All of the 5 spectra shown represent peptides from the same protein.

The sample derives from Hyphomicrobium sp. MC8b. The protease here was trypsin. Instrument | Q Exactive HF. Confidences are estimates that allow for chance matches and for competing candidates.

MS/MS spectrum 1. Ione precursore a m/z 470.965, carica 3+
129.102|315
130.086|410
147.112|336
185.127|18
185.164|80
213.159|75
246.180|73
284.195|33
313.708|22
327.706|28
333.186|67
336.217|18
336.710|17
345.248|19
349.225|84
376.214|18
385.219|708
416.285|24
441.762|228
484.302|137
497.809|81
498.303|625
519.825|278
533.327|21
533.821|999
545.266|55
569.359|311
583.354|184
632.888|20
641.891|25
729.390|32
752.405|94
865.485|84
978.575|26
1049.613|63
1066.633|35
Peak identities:
y1 +K 147.112
y2 +V 246.180
y3 +V 345.248
y4 +A 416.285
b2 +VL 213.159
b5 2+ +RRE 327.706
b6 2+ +D 385.219
b7 2+ +I 441.762
b8 2+ +L 498.303
b9 +A 1066.633
b9 2+ 533.821
b10 2+ +V 583.354
b11 2+ +V 632.888
y1-H2O 129.102
y1-NH3 130.086
b6-NH3 752.405
b6-H2O 2+ 376.214
b7-NH3 865.485
b8-NH3 978.575
b9-NH3 1049.613
a2 185.164
LA internal 185.127
LAV internal 284.195
Sequence: VLRREDILAVVK - near certain

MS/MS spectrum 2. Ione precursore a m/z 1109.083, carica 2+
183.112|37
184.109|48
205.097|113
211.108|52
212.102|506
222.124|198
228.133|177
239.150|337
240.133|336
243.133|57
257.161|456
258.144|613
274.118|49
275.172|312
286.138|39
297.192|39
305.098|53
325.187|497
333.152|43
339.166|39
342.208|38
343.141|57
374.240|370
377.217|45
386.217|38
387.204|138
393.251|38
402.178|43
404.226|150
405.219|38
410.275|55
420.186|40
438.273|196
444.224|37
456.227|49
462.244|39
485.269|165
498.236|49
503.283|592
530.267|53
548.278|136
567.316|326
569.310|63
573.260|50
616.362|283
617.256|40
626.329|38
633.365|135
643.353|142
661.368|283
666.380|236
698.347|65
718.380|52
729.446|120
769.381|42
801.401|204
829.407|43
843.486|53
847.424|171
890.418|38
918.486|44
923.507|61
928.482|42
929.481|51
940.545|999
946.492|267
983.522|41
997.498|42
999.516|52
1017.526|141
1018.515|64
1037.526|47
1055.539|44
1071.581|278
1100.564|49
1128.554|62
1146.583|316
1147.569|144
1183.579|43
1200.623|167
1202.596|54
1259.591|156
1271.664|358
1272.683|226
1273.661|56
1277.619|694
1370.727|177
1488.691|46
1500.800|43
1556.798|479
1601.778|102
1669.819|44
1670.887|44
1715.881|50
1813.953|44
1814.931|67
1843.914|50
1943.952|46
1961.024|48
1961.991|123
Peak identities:
y2 +QK 275.172
y3 +V 374.240
y4 +E 503.283
y5 +I 616.362
y6 +L 729.446
y7 +N 843.486
y8 +P 940.545
y9 +M 1071.581
y10 +E 1200.623
y11 +A 1271.664
y12 +V 1370.727
y14 +GE 1556.798
y17 +GSI 1813.953
y18 +F 1961.024
b2 +KQ 257.161
b3 +F 404.226
b5 +GS 548.278
b6 +I 661.368
b7 +G 718.380
b8 +E 847.424
b9 +V 946.492
b10 +A 1017.526
b11 +E 1146.583
b12 +M 1277.619
b14 +PN 1488.691
b15 +L 1601.778
b15 2+ 801.401
b17 +IE 1843.914
y2-NH3 258.144
y4-H2O 485.269
y8-NH3 923.507
y10-NH3 1183.579
y18-NH3 1943.952
b2-H2O 239.150
b2-NH3 240.133
b3-H2O 386.217
b3-NH3 387.204
b4-NH3 444.224
b5-H2O 530.267
b6-H2O 643.353
b8-H2O 829.407
b9-H2O 928.482
b9-NH3 929.481
b10-H2O 999.516
b11-H2O 1128.554
b12-H2O 1259.591
a6 633.365
prec-NH3 2+ 1100.564
PN-CO internal 184.109
FG internal 205.097
PN internal 212.102
NL internal 228.133
IE internal 243.133
GEV internal 286.138
PNL internal 325.187
QFG internal 333.152
MPN internal 343.141
QFGS internal 420.186
MPNL internal 456.227
PNLIEV internal 666.380
Sequence: KQFGSIGEVAEMPNLIEVQK - near certain

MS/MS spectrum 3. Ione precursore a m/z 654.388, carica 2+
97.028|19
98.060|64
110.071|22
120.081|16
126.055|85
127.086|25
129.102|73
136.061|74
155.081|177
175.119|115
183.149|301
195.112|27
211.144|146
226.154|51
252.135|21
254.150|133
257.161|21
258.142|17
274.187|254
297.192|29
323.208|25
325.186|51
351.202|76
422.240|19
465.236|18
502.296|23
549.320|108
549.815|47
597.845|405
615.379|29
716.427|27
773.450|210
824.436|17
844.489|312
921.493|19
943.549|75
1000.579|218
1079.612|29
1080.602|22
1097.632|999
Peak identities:
y1 +R 175.119
y2 +V 274.187
y4 +VE 502.296
y5 +I 615.379
y6 +T 716.427
y7 +G 773.450
y8 +A 844.489
y9 +V 943.549
y10 +G 1000.579
y11 +P 1097.632
y11 2+ 549.320
y12 2+ +P 597.845
b2 +LP 211.144
y2-NH3 257.161
y11-H2O 1079.612
y11-NH3 1080.602
a2 183.149
PG-CO internal 127.086
PG internal 155.081
PP internal 195.112
PPG internal 252.135
PGV internal 254.150
PGVA internal 325.186
PPGV internal 351.202
PPGVA internal 422.240
Sequence: LPPGVAGTIVEVR - near certain

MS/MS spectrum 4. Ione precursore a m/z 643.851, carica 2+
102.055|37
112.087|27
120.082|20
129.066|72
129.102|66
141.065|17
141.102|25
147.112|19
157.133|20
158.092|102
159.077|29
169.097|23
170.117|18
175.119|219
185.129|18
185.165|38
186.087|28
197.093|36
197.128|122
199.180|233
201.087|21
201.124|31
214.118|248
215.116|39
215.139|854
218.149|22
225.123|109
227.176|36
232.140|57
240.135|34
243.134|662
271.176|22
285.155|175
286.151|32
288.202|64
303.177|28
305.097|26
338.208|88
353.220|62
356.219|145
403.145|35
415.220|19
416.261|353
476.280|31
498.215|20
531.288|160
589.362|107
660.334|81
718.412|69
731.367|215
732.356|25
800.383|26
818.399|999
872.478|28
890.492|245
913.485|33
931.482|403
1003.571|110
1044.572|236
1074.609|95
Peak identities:
y1 +R 175.119
y2 +G 232.140
y3 +A 303.177
y4 +L 416.261
y5 +D 531.288
y6 +E 660.334
y7 +A 731.367
y8 +S 818.399
y9 +I 931.482
y10 +L 1044.572
b2 +EI 243.134
b3 +L 356.219
y1-NH3 158.092
y2-NH3 215.116
y3-NH3 286.151
y8-H2O 800.383
b2-H2O 225.123
b3-H2O 338.208
a1 102.055
a2 215.139
AG internal 129.066
SA-H2O internal 141.065
LA-CO internal 157.133
SA internal 159.077
LA internal 185.129
IL-CO internal 199.180
AE internal 201.087
IS internal 201.124
IL internal 227.176
SAED internal 403.145
R-NH3 immonium 112.087
Sequence: EILISAEDLAGR - near certain

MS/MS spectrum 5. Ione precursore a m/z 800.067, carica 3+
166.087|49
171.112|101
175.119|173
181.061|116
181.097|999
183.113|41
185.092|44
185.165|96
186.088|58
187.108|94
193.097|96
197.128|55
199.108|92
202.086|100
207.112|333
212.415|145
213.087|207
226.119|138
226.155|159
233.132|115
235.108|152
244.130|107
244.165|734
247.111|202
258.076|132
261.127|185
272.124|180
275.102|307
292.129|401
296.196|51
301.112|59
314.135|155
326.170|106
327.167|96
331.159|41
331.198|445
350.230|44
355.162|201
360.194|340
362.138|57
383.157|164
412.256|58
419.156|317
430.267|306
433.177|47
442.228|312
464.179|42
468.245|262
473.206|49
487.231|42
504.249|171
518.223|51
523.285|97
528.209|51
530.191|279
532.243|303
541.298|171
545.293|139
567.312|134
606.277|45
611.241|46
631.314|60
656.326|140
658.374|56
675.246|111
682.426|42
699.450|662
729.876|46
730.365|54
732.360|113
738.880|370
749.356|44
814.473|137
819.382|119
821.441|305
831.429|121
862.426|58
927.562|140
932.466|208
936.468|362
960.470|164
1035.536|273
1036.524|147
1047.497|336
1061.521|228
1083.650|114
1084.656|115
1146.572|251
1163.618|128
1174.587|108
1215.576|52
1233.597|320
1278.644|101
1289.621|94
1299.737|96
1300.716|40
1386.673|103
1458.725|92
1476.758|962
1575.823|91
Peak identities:
y2 +PK 244.165
y3 +S 331.198
y4 +V 430.267
y5 +D 545.293
y6 +I 658.374
y7 +Y 821.441
y8 +D 936.468
y9 +V 1035.536
y13 1476.758
y13 2+ 738.880
y14 +V 1575.823
b2 +YQ 292.129
b4 +GD 464.179
y2-H2O 226.155
y4-H2O 412.256
y11-NH3 2+ 631.314
y13-H2O 2+ 729.876
y13-NH3 2+ 730.365
b2-NH3 275.102
GDV internal 272.124
QGD internal 301.112
PTD internal 314.135
VM[Oxidation]L internal 360.194
DVM[Oxidation] internal 362.138
GDVM[Oxidation] internal 419.156
PTDK internal 442.228
PTDKV internal 541.298
PTDKVD internal 656.326
Sequence: YQGDVM[Oxidation]LVPTDKVDYIDVSPK - near certain

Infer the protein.
DNA-directed RNA polymerase subunit beta (rpoB, N0BCF3, Hyphomicrobium denitrificans).

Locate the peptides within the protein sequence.
KQFGSIGEVAEMPNLIEVQK (13-32), EILISAEDLAGR (293-304), VLRREDILAVVK (428-439), YQGDVMLVPTDKVDYIDVSPK (647-667), LPPGVAGTIVEVR (928-940).

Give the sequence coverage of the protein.
Of 1383 residues, they cover 78 (6%).